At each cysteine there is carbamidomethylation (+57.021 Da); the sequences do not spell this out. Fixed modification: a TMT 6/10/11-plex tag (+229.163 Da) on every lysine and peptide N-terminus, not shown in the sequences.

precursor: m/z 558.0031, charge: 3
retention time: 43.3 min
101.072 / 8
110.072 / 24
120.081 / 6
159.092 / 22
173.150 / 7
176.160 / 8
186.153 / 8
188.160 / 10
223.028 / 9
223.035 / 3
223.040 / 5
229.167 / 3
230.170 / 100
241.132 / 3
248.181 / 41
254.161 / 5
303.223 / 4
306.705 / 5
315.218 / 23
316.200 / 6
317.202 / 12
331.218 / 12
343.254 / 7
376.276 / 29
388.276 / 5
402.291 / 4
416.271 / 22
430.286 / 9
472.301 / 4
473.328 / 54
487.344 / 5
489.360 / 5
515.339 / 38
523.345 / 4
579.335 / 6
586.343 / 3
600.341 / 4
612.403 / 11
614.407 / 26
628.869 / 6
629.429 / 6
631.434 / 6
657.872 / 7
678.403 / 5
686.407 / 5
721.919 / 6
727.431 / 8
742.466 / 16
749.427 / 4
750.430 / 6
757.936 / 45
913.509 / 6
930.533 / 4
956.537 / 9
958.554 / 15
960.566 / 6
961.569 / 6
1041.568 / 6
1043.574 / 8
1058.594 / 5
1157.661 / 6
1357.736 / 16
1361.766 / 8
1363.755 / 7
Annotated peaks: 101.072 imm Q, 159.092 imm W, 230.170 intact tag, 254.161 internal-RP, 306.705 y(3)-NH3++, 315.218 y(3)++, 317.202 b(1), 376.276 y(1), 388.276 a(2), 416.271 b(2), 473.328 y(2), 487.344 a(3), 515.339 b(3), 579.335 y(7)++, 600.341 b(8)++, 612.403 y(3)-NH3, 614.407 b(4), 628.869 y(8)++, 629.429 y(3), 678.403 y(9)++, 727.431 y(4)-NH3, 742.466 b(5), 913.509 y(5)-NH3, 930.533 y(5), 1041.568 y(6)-NH3, 1043.574 b(7), 1058.594 y(6), 1157.661 y(7)
Ranking:
1) SVVVQWDRPK, probability 99%
Modified residues: only the fixed ones
Chemical formula: C71[13C]8H128N18[15N]2O19
Monoisotopic mass: 1670.9874 Da
Share of listed intensity explained: 58%
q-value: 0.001
Protein match: Myomesin 2 (Myom2, Q14BI5)
Location: 627-636
Protein's organism: Mus musculus
Precursor neutral mass: 1670.987 Da
Cleavage: one end was not made by the enzyme
Residues the ladder does not order: W6-D7

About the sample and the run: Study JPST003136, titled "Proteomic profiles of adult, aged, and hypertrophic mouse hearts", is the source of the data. The sample was taken from Mus musculus. Experimental condition: strain: C57BL/6J; material: heart left ventricle. Protease for the digest: trypsin. The fragmentation method was HCD, and the measurements were made on Q Exactive.